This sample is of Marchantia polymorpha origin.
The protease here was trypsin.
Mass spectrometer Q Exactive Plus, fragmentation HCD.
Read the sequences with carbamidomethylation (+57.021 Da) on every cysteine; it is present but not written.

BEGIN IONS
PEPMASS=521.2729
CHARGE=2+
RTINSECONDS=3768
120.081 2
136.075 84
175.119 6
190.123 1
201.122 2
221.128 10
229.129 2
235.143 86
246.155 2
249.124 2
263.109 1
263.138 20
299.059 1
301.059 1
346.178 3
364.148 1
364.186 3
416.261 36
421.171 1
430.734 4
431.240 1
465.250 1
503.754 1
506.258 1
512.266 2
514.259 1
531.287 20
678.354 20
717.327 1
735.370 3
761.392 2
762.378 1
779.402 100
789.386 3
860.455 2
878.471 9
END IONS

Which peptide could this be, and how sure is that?
YVTFDGIAR (confidence 0.99)

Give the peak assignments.
mz,ion
779.402,y7
235.143,a2
136.075,immonium Y
416.261,y4
531.287,y5
678.354,y6
263.138,b2
221.128,internal TF-CO
878.471,y8
175.119,y1
430.734,y8-H2O++
364.186,b3
346.178,b3-H2O
201.122,internal VT
512.266,precursor-H2O++
246.155,y2
860.455,y8-H2O
761.392,y7-H2O
229.129,y2-NH3
249.124,internal TF
120.081,immonium F
364.148,internal TFD
514.259,y5-NH3
421.171,internal TFDG
762.378,y7-NH3

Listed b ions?
b2 and b3.